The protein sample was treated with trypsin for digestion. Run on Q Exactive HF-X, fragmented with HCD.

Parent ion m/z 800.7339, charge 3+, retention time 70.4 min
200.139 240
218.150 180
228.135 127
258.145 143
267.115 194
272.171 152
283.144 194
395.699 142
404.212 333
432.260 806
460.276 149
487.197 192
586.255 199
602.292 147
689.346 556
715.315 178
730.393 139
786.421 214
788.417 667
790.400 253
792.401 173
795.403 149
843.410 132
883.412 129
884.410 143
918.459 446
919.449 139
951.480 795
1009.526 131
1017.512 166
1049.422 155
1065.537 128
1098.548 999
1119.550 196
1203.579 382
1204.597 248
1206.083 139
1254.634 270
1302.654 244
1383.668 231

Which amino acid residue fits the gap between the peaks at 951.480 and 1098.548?
Gap 147.068: phenylalanine (F), residue mass 147.068.

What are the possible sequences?
- KGFVPNM(ox)QVEGVFYVNDALEK, probability 99%

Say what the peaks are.
460.276 y4
689.346 y6
788.417 y7
951.480 y8
1098.548 y9
1254.634 y11
1383.668 y12
432.260 b4
790.400 b7
395.699 b7(2+)
918.459 b8
1017.512 b9
1203.579 b11
602.292 b11(2+)
1302.654 b12
258.145 y2-18
200.139 int. QV-28
228.135 int. QV
487.197 int. PNM(ox)Q